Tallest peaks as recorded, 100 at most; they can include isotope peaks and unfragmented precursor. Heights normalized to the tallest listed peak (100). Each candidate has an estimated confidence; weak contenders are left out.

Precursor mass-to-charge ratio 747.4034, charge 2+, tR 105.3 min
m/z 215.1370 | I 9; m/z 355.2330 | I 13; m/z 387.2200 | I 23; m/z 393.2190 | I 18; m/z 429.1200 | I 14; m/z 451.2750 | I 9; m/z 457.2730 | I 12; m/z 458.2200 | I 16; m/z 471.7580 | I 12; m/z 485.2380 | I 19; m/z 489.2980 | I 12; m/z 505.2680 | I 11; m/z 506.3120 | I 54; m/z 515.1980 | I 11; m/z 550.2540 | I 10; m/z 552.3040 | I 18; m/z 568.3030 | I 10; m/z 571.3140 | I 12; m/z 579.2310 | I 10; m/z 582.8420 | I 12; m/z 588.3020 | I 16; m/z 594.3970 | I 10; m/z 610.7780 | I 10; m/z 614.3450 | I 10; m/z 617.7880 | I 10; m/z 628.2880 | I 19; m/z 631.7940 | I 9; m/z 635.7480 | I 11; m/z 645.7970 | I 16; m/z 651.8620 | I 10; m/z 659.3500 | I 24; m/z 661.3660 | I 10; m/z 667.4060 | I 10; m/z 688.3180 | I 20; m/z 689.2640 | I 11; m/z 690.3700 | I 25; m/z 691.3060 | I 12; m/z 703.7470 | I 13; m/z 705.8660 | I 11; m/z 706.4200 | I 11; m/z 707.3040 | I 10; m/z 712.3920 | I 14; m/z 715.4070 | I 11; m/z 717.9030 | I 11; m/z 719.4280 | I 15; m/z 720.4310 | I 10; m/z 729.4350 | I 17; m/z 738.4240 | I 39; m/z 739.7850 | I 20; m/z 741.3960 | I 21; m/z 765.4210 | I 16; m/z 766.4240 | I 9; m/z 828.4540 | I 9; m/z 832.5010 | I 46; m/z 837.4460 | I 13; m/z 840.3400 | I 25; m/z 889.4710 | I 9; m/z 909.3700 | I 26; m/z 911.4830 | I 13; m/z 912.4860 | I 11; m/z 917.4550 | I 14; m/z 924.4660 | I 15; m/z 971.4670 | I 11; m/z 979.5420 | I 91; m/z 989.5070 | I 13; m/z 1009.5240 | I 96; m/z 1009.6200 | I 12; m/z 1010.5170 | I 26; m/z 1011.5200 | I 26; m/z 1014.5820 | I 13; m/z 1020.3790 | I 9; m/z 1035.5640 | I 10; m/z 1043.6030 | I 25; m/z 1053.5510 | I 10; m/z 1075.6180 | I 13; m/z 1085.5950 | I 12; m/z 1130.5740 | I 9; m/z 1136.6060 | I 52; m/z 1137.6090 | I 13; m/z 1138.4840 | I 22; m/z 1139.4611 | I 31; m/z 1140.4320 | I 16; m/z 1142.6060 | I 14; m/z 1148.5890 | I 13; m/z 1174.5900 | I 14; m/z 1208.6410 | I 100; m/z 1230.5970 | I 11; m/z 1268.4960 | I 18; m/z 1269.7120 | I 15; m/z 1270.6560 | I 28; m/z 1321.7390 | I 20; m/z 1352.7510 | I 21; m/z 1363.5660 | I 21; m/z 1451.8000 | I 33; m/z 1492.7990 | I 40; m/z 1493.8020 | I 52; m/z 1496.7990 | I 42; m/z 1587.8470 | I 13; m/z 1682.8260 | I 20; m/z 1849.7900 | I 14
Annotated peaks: 387.2200 [b4] | 393.2190 [y3] | 506.3120 [y4] | 661.3660 [y11(2+)] | 715.4070 [precursor-CH4SO(2+)] | 719.4280 [y6] | 720.4310 [y6+i] | 832.5010 [y7] | 971.4670 [b9-NH3] | 979.5420 [y8] | 1043.6030 [y9-CH4SO] | 1208.6410 [y10] | 1321.7390 [y11] | 1493.8020 [precursor]
Matches:
#1 ATLTQM(+15.99)LNVIFAR - 99%
Mods: oxidation on M6; Formula: C66H112N18O19S; Error: -10.0 ppm; Explained intensity: 25%; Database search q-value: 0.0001; Measured neutral mass: 1492.792 Da; Stretches of unproven order: A1-T2, N8-V9, F11-R13

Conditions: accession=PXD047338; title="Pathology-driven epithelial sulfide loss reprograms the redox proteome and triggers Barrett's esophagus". Organism of origin: Homo sapiens. Recorded for this sample: material: esophageal biopsy. Enzyme: trypsin. MS used: timsTOF Pro 2.